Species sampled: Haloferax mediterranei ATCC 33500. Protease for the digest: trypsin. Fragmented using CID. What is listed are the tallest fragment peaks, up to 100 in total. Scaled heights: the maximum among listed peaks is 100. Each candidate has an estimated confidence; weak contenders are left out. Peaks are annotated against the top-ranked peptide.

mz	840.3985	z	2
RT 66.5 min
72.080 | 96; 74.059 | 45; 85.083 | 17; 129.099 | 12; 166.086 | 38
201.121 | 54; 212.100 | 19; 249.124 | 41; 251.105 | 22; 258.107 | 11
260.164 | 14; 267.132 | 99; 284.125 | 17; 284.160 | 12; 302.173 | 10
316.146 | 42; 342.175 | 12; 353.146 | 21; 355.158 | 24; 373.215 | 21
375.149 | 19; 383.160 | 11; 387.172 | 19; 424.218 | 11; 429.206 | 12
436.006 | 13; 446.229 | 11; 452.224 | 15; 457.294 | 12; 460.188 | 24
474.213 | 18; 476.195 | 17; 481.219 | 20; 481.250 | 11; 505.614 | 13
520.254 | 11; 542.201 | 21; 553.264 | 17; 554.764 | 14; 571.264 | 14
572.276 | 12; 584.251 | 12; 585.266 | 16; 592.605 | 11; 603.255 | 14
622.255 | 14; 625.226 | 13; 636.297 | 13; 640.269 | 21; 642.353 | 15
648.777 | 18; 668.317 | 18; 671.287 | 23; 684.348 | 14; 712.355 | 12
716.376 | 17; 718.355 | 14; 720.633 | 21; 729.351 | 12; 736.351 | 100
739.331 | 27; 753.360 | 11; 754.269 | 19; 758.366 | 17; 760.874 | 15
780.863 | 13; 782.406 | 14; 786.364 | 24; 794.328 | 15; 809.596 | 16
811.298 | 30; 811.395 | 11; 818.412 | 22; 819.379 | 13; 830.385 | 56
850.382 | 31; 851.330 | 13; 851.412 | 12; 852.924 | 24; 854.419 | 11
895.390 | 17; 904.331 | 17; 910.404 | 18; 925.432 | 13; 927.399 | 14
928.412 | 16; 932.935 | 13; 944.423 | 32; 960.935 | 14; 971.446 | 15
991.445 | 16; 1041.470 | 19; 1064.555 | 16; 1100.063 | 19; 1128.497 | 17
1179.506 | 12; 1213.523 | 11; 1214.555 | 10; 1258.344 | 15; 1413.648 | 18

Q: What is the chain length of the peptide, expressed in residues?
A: Residues: 16.

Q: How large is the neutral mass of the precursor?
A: A neutral mass of 1678.782 Da follows from (m/z − 1.00728) × 2.

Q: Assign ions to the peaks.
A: 736.351 -> y7 | 267.132 -> y2 | 72.080 -> immonium V | 830.385 -> b8 | 201.121 -> b2 | 74.059 -> a1 | 316.146 -> b3 | 249.124 -> y2-H2O | 166.086 -> y1 | 944.423 -> b9 | 850.382 -> y8 | 1041.470 -> b10 | 1413.648 -> b14 | 474.213 -> b5 | 571.264 -> internal PGDTVT | 927.399 -> b9-NH3 | 603.255 -> b6 | 342.175 -> internal NIN | 1213.523 -> b12

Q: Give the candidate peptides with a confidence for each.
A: TVDASENINPGDTVTF, confident

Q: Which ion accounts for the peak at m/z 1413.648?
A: m/z 1413.648 corresponds to b14, i.e. the first 14 residues (TVDASENINPGDTV), charge 1+.